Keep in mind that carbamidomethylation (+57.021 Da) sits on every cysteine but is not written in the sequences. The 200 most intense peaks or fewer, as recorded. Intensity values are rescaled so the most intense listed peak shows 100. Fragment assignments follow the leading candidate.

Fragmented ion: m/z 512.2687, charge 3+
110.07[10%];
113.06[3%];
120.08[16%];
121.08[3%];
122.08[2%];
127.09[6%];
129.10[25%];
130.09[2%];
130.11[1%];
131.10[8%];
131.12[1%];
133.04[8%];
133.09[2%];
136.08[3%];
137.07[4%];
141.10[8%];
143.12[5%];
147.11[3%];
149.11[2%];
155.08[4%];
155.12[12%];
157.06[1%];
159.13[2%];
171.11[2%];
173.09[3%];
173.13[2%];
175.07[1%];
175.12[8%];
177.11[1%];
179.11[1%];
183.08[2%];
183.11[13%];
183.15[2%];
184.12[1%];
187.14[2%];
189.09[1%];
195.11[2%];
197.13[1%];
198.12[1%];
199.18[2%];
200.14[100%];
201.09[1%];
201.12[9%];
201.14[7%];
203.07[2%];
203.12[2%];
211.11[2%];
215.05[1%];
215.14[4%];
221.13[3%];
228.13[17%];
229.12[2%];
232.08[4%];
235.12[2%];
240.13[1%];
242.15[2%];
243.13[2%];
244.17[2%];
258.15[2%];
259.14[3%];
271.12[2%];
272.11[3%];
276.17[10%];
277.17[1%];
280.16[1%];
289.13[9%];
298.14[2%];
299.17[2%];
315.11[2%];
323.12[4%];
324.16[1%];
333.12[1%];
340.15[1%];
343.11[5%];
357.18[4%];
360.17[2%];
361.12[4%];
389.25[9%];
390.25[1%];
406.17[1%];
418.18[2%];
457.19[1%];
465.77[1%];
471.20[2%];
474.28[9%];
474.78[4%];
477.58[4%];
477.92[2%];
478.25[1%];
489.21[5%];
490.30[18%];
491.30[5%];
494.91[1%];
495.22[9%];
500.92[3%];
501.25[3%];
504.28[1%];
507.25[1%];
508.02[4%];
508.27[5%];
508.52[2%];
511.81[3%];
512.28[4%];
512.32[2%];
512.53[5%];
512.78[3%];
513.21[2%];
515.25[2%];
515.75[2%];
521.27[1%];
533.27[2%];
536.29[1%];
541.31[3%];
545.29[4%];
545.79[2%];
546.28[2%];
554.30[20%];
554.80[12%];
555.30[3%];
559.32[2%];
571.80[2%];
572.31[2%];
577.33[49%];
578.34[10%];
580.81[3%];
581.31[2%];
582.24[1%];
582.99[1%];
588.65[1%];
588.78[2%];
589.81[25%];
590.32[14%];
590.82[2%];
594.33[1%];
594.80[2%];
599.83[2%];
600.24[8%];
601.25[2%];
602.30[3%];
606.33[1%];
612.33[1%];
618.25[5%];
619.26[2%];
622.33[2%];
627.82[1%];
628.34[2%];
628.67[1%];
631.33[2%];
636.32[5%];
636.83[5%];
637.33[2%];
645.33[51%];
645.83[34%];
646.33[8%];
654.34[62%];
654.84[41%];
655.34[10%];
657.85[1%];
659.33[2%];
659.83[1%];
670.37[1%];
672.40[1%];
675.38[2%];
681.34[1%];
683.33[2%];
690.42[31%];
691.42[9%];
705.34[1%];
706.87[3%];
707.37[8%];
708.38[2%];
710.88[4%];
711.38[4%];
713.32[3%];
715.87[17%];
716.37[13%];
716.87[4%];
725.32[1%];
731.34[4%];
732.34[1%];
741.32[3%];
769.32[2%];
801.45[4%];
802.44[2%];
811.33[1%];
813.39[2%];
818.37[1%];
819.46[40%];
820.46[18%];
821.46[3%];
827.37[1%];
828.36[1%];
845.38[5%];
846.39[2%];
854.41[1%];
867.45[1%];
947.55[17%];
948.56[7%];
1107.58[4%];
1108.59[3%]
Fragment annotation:
| m/z | ion |
|---|---|
| 175.12 | y1 +R |
| 276.17 | y2 +T |
| 389.25 | y3 +I |
| 490.30 | y4 +T |
| 577.33 | y5 +S |
| 690.42 | y6 +L |
| 819.46 | y7 +E |
| 947.55 | y8 +K |
| 474.28 | y8²⁺ |
| 1107.58 | y9 +C |
| 554.30 | y9²⁺ |
| 589.81 | y10²⁺ +A |
| 654.34 | y11²⁺ +E |
| 710.88 | y12²⁺ +I |
| 228.13 | b2 +NI |
| 357.18 | b3 +E |
| 845.38 | b7 |
| 259.14 | y2-NH3 |
| 559.32 | y5-H2O |
| 280.16 | y5-H2O²⁺ |
| 672.40 | y6-H2O |
| 801.45 | y7-H2O |
| 465.77 | y8-NH3²⁺ |
| 545.29 | y9-H2O²⁺ |
| 580.81 | y10-H2O²⁺ |
| 645.33 | y11-H2O²⁺ |
| 211.11 | b2-NH3 |
| 340.15 | b3-NH3 |
| 827.37 | b7-H2O |
| 828.36 | b7-NH3 |
| 200.14 | a2 |
| 173.09 | int EA-CO |
| 173.13 | int LS-CO |
| 183.08 | int EA-H2O |
| 183.11 | int LS-H2O |
| 187.14 | int TI-CO |
| 189.09 | int ST |
| 197.13 | int TI-H2O |
| 201.09 | int EA |
| 201.12 | int LS |
| 215.14 | int TI |
| 232.08 | int AC |
| 240.13 | int KE-H2O |
| 243.13 | int IE |
| 258.15 | int KE |
| 289.13 | int CK |
| 343.11 | int EAC-H2O |
| 360.17 | int ACK |
| 361.12 | int EAC |
| 418.18 | int CKE |
| 489.21 | int EACK |
| 133.04 | immonium C(cam) |
| 184.12 | int LS-H2O 13C |
| 201.14 | a2 13C |
| 277.17 | y2 13C |
| 390.25 | y3 13C |
| 474.78 | y8²⁺ 13C |
| 491.30 | y4 13C |
| 545.79 | y9-H2O²⁺ 13C |
| 546.28 | y9-H2O²⁺ 13C2 |
| 554.80 | y9²⁺ 13C |
| 555.30 | y9²⁺ 13C2 |
| 578.34 | y5 13C |
| 581.31 | y10-H2O²⁺ 13C |
| 590.32 | y10²⁺ 13C |
| 590.82 | y10²⁺ 13C2 |
| 645.83 | y11-H2O²⁺ 13C |
| 646.33 | y11-H2O²⁺ 13C2 |
| 654.84 | y11²⁺ 13C |
| 655.34 | y11²⁺ 13C2 |
| 691.42 | y6 13C |
| 711.38 | y12²⁺ 13C |
| 802.44 | y7-H2O 13C |
| 820.46 | y7 13C |
| 821.46 | y7 13C2 |
| 846.39 | b7 13C |
| 948.56 | y8 13C |
| 1108.59 | y9 13C |
Suggested sequence: NIEACKELSTITR
Reliability: very high, 99%
Alternative assignments: none found
Elemental formula: C63H111N19O23S; Calculated monoisotopic mass: 1533.7821 Da; Precursor error: +1.4 ppm; Intensity explained: 68%; Backbone bonds with an ion: 12 of 12; Species: Arabidopsis thaliana; Residues whose order the peaks leave open: none

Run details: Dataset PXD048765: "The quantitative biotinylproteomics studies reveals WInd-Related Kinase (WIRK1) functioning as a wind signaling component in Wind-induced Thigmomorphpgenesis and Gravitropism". Sample origin: Arabidopsis thaliana. Sample details: material: aerial parts; treatment: wind 4 m/s for 5 min; genotype: MKK1-TurboID transgenic. The peptides were measured on Orbitrap Fusion Lumos.